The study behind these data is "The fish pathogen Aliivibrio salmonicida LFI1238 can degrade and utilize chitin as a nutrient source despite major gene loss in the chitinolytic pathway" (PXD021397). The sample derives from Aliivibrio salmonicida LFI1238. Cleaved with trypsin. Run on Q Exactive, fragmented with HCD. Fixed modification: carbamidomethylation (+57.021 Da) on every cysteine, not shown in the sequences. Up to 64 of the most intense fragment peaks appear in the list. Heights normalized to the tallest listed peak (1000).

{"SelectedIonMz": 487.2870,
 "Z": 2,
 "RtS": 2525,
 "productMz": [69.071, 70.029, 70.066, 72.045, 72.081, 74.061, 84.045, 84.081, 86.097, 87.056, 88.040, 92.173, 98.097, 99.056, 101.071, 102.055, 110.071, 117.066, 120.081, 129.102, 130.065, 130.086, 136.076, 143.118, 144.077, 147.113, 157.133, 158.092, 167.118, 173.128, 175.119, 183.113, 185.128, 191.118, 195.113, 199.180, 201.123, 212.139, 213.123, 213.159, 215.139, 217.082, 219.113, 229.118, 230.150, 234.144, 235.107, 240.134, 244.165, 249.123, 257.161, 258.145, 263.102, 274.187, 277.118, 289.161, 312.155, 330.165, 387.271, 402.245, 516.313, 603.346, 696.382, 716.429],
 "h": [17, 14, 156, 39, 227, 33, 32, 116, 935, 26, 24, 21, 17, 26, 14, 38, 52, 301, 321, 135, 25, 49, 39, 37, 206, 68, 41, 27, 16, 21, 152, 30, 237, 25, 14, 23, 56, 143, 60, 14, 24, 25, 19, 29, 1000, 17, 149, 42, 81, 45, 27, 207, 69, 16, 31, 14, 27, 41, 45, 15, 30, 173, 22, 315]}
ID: ASVLAEKQK
Reliability: highly likely
Monoisotopic mass: 972.5604 Da
Matched intensity: 58%
Cleavages seen: 3 of 8
From protein: Binding-protein-dependent transport system,inner membrane component (VSAL_I0097, B6EP56)
Residues: 193-201
Organism: Aliivibrio salmonicida
Observed mass: 972.559 Da
Order not fixed by the main ion series: A1-V3, A5-Q8
Peak identities: imm V at 72.081, imm E-H2O at 84.045, imm K-NH3 at 84.081, imm L/I at 86.097, imm Q at 101.071, imm E at 102.055, y1-H2O at 129.102, y1-NH3 at 130.086, y1 at 147.113, internal LA-CO at 157.133, internal LA at 185.128, internal VL at 213.159, a3 at 230.150, b3-H2O at 240.134, y2-H2O at 257.161, b3 at 258.145, y5 at 603.346, y6 at 716.429